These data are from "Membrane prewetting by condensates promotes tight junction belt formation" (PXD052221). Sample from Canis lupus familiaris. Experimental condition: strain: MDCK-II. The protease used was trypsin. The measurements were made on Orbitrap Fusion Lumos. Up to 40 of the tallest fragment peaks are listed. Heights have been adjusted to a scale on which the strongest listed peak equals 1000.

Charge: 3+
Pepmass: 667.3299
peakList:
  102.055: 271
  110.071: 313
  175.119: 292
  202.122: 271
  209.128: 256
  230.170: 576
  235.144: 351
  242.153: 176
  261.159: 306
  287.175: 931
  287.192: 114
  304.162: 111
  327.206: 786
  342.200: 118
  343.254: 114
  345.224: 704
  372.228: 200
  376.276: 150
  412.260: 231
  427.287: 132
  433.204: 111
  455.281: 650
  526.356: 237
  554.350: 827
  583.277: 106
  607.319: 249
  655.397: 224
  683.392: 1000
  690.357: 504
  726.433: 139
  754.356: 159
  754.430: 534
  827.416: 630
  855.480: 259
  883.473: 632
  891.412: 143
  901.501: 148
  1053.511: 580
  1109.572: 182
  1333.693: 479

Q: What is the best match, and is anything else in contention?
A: {"(+229.16)-GPAVEAEPEHM(+15.99)FDGLR": "confident"}

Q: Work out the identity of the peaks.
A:
683.392 → b5
554.350 → b4
345.224 → y3
455.281 → b3
883.473 → b7
827.416 → y7-CH4SO
1053.511 → y9-CH4SO
230.170 → cleaved tag
754.430 → b6
690.357 → y6-CH4SO
110.071 → imm H
175.119 → y1
102.055 → imm E
855.480 → a7
607.319 → y5
526.356 → a4
655.397 → a5
1109.572 → b9
754.356 → y6
891.412 → y7
726.433 → a6
427.287 → a3
287.192 → b1
304.162 → y5^2

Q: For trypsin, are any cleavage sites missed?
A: The peptide contains none.